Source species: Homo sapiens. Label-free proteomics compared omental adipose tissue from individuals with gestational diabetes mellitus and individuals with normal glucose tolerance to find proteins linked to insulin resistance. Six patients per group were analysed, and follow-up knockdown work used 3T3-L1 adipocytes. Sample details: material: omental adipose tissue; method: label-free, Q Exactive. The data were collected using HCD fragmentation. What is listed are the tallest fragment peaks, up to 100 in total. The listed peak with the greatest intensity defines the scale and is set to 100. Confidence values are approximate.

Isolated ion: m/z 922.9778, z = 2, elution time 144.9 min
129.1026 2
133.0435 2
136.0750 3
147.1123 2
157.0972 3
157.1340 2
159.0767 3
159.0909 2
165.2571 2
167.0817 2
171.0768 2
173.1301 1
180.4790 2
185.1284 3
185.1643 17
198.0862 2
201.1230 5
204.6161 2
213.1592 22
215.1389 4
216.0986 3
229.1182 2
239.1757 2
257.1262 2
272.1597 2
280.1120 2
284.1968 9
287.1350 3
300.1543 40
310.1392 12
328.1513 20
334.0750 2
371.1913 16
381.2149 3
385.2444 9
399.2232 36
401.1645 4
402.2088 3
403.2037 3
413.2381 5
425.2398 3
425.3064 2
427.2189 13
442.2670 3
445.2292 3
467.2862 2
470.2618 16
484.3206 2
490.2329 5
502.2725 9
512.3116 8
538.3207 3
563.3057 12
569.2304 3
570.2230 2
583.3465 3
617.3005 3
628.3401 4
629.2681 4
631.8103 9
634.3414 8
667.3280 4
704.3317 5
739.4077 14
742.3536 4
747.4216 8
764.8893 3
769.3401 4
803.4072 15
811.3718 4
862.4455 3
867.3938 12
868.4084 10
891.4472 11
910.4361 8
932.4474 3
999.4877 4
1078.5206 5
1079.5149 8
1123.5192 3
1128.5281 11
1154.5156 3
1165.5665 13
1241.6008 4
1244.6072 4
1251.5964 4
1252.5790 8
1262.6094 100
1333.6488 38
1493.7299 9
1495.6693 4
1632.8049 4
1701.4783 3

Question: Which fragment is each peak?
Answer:
- y1, 147.1123
- y5, 563.3057
- y6, 634.3414
- y7, 747.4216
- y8, 862.4455
- y10, 1078.5206
- y11, 1165.5665
- y12, 1262.6094
- y12^2, 631.8103
- y13, 1333.6488
- y13^2, 667.3280
- y16, 1632.8049
- b2, 213.1592
- b3, 284.1968
- b4, 399.2232
- b5, 512.3116
- b6, 583.3465
- y1-H2O, 129.1026
- y12-H2O, 1244.6072
- b4-H2O, 381.2149
- a2, 185.1643
- internal LA-CO, 157.1340
- internal AS, 159.0767
- internal SL-CO, 173.1301
- internal LA, 185.1284
- internal SL, 201.1230
- internal DI, 229.1182
- internal LAS, 272.1597
- internal LAD, 300.1543
- internal ADIA, 371.1913
- internal LASL, 385.2444
- internal PSTD, 401.1645
- internal LADI, 413.2381

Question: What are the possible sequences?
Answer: VLADIAPSTDDLASLSEK 99%

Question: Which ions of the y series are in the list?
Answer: y1, y5, y6, y7, y8, y10, y11, y12, y13 and y16.

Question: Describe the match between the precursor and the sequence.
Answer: The error is -0.2 ppm, given a calculated m/z of 922.9780.

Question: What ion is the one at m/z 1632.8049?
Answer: You are looking at y16 at m/z 1632.8049, which corresponds to the last 16 residues (ADIAPSTDDLASLSEK), charge 1+.